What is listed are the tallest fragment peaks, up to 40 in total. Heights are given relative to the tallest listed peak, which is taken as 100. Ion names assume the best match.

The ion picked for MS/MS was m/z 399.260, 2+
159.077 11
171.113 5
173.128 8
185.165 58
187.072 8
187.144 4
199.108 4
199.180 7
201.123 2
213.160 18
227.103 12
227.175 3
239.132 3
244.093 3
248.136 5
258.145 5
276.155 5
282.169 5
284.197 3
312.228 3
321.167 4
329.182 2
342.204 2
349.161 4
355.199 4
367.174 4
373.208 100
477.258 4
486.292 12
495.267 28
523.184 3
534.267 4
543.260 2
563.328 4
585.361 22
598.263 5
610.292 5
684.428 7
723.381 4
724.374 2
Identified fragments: y2 (276.155), y3 (373.208), y4 (486.292), y5 (585.361), y6 (684.428), b2 (213.160), b3 (312.228), y2-H2O (258.145), y3-H2O (355.199), a2 (185.165), internal PE-CO (199.108), internal PE (227.103)
Candidate peptides:
- LVVIPEK [confident, 99%]
Modified residues: none; Molecular formula: C38H68N8O10; Calculated monoisotopic mass: 796.5058 Da; Explained intensity: 63%; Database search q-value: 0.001; Protein: Large ribosomal subunit protein uL4 (rplD, O66432); Protein positions: 144-150; Taxon: Aquifex aeolicus; Specificity: one end was not made by the enzyme

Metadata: Material from Aquifex aeolicus was analysed. The sample: strain: VF5; material: cells; medium: SME mineral medium with thiosulfate under H2/CO2; time: late exponential phase; extract: total protein extract (5% SDS), S-Trap digestion. The protease here was trypsin. How were the spectra acquired? On Q Exactive, using HCD.